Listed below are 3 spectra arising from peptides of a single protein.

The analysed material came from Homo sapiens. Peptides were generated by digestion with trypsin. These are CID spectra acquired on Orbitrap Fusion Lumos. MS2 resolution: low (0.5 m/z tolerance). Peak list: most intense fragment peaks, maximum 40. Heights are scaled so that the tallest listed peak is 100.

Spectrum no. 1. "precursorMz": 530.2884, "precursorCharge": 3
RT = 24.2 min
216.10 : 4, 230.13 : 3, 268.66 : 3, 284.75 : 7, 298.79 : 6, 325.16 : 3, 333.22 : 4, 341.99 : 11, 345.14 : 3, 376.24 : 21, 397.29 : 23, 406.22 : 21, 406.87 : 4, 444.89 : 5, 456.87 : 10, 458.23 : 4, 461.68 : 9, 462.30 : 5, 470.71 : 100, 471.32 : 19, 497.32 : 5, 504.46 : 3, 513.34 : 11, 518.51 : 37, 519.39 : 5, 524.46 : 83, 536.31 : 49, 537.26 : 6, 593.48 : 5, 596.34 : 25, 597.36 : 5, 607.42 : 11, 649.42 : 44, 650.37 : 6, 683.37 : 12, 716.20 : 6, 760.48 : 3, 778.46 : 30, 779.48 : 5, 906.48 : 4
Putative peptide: [TMT6plex]-QTHSQELC[Carbamidomethyl]K[TMT6plex]
Estimated confidence: confident, 99%
Assigned peaks:
y2(2+): 268.66
b3(2+): 298.79
y3(2+): 325.16
b4-H2O(2+): 333.22
b4(2+): 341.99
y1: 376.24
b5-H2O(2+): 397.29
b5(2+): 406.22
y5-H2O(2+): 444.89
b6-H2O(2+): 461.68
b6(2+): 470.71
y6(2+): 497.32
b7-H2O(2+): 518.51
parent-H2O(3+): 524.46
y2: 536.31
y2 M+1: 537.26
b3: 596.34
b3 M+1: 597.36
b8(2+) or y8-H2O(2+): 607.42
y3: 649.42
y3 M+1: 650.37
b4: 683.37
y4: 778.46
y4 M+1: 779.48
y5: 906.48

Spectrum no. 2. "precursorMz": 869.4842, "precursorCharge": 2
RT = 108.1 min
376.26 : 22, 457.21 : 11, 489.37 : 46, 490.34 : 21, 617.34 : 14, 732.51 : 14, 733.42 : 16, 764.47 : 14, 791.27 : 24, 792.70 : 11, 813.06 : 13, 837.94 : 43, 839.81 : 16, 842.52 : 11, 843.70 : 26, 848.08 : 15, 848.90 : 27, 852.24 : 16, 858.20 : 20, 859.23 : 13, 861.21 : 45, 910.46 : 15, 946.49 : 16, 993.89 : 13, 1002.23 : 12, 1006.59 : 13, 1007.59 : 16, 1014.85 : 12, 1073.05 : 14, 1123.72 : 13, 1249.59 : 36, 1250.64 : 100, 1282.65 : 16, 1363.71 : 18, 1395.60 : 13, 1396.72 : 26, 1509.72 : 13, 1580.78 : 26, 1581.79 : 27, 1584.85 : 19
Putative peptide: [TMT6plex]-LNC[Carbamidomethyl]FLEQDLK[TMT6plex]
Estimated confidence: confident, 99%
Assigned peaks:
y1: 376.26
b2: 457.21
y2: 489.37
b3: 617.34
y4: 732.51
b4: 764.47
b6: 1006.59
b8: 1249.59
y9: 1395.60

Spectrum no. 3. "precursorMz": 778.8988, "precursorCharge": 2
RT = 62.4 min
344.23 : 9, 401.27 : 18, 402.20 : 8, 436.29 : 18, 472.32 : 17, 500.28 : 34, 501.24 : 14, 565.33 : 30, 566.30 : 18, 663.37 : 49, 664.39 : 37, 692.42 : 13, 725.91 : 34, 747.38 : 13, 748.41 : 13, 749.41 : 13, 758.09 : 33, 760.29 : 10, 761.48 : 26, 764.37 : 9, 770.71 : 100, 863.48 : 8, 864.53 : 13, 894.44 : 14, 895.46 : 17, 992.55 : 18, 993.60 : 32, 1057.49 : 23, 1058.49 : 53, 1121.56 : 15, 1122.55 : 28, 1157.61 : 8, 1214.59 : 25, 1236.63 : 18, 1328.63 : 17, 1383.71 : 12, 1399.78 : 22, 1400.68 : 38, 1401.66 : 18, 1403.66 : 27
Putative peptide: [TMT6plex]-NGVYISEENFR
Estimated confidence: confident, 99%
Assigned peaks:
b1: 344.23
b2: 401.27
y3: 436.29
a3: 472.32
b3: 500.28
b3 M+1: 501.24
y4: 565.33
b4: 663.37
y6-NH3: 764.37
b6: 863.48
y7: 894.44
b7: 992.55
y8: 1057.49
b8: 1121.56

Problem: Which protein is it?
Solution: Kinesin-like protein KIF11 (KIF11, P52732).

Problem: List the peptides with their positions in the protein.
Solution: NGVYISEENFR (396-406), QTHSQELCK (716-724), LNCFLEQDLK (909-918).

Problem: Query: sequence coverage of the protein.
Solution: The peptides include 30 of the 1056 residues of the protein (3%).